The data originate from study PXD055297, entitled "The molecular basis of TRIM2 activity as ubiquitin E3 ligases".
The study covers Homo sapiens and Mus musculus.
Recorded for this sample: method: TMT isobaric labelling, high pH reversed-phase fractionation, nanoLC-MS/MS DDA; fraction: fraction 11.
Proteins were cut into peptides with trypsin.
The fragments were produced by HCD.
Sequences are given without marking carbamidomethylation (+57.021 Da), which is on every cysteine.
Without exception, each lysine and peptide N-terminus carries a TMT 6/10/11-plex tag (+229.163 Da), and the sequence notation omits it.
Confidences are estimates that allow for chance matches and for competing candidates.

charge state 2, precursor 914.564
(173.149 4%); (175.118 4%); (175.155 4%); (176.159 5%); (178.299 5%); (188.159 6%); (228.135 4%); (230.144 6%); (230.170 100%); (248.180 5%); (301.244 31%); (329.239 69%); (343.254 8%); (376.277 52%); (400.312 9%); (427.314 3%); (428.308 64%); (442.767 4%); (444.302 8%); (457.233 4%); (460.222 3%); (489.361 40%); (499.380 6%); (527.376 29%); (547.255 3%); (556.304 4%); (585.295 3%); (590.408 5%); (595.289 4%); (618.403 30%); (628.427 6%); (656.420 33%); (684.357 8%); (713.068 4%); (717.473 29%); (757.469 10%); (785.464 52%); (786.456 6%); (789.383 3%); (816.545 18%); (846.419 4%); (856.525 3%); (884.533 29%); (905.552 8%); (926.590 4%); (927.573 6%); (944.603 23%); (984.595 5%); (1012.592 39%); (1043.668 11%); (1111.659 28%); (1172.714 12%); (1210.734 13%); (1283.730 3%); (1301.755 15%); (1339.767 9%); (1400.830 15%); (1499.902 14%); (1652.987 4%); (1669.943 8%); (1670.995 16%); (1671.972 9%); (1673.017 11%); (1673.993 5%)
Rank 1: VVVEEVQVVELK (confidence 99%)
Modifications: only the fixed ones | Intensity explained: 83% | Cleavages seen: 11 of 11 | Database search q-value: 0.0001 | Precursor neutral mass: 1827.113 Da
Assigned peaks: 376.277 [y1], 489.361 [y2], 618.403 [y3], 717.473 [y4], 816.545 [y5], 944.603 [y6], 1043.668 [y7], 1172.714 [y8], 1301.755 [y9], 1400.830 [y10], 1499.902 [y11], 329.239 [b1], 428.308 [b2], 527.376 [b3], 656.420 [b4], 785.464 [b5], 884.533 [b6], 1012.592 [b7], 1111.659 [b8], 1210.734 [b9], 1339.767 [b10], 926.590 [y6-18], 927.573 [y6-17], 301.244 [a1], 400.312 [a2], 499.380 [a3], 628.427 [a4], 757.469 [a5], 984.595 [a7], 905.552 [precursor-18(2+)], 228.135 [VQ internal], 457.233 [VVEE internal], 230.170 [cleaved tag]